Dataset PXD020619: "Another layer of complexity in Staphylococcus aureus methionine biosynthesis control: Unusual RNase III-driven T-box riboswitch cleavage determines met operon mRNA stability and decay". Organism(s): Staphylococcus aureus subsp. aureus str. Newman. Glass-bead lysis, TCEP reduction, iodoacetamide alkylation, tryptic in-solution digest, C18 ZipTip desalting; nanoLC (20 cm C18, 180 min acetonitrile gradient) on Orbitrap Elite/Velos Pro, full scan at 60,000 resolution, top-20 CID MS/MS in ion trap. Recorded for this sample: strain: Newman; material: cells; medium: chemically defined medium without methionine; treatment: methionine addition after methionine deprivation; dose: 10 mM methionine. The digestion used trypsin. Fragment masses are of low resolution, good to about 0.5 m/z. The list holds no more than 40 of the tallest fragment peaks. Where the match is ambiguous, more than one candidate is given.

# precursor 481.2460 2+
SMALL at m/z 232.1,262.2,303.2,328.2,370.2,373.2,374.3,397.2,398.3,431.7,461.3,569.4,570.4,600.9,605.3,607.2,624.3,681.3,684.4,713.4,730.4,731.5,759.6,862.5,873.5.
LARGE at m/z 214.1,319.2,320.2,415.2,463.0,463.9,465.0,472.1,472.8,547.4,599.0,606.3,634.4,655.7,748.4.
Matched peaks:
232.1 → y2+ +GR
303.2 → y3+ +A
547.4 → y5+ +PF
634.4 → y6+ +S
748.4 → y7+ +N
862.5 → y8+ +N
431.7 → y8++
214.1 → b2+ +VN
328.2 → b3+ +N
415.2 → b4+ +S
397.2 → b4-H2O+
398.3 → b4-NH3+
713.4 → b7-NH3+
472.1 → precursor-H2O++
Ranking:
#1 VNNSPFAGR | 0.99
Molecular formula: C41H64N14O13; Calculated mass: 960.4777 Da; Error: -0.3 ppm; Bonds covered: 6 of 8; Source protein: Large ribosomal subunit assembly factor BipA (bipA, A0A0H3KC48); Protein's organism: Staphylococcus aureus; Observed mass: 960.477 Da